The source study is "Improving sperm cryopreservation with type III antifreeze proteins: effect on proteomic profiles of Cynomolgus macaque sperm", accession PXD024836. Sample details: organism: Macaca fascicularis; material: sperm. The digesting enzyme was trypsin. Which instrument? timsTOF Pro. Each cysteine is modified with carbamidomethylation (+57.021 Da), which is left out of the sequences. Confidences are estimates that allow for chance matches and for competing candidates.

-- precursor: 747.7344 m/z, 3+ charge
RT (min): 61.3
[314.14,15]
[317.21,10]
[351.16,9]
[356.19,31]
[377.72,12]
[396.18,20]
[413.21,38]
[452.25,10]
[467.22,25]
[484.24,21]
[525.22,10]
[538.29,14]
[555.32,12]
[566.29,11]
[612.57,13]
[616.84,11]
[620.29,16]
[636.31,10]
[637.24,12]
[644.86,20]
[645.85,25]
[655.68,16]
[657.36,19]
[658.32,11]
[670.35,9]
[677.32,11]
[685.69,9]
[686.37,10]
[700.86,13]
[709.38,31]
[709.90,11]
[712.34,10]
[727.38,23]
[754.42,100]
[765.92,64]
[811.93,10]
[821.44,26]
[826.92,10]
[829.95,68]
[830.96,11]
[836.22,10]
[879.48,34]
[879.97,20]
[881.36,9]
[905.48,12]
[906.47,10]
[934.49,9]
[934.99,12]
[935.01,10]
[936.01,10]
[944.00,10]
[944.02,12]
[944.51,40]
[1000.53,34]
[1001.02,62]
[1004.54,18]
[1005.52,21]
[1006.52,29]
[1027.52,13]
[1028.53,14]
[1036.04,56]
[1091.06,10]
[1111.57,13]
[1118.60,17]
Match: AVANQVQIEGLINHPPWNLK
Chance of being right: 0.99
Not ruled out: nothing close
Modified residues: none
Monoisotopic mass: 2240.2066 Da
Error: -11.2 ppm
Explained intensity: 55%
Backbone bonds with an ion: 13 of 19
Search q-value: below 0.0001
Observed mass: 2240.181 Da
Order not fixed by the main ion series: A1-V2, G10-L11, N13-H14, P16-W17, N18-K20
Interpreted peaks:
- b4, 356.19
- y6(2+), 377.72
- b5-NH3, 467.22
- b5, 484.24
- b6-NH3, 566.29
- y11(2+), 644.86
- y5, 657.36
- y12-NH3(2+), 700.86
- y12(2+), 709.38
- y6, 754.42
- y13(2+), 765.92
- y14-NH3(2+), 821.44
- y14(2+), 829.95
- y15(2+), 879.48
- b17(2+), 934.49
- b17(2+) isotope, 934.99
- y16-NH3(2+), 935.01
- y17(2+), 1000.53
- y17(2+) isotope, 1001.02
- y8, 1005.52
- y18-NH3(2+), 1027.52
- y18(2+), 1036.04
- y9, 1118.60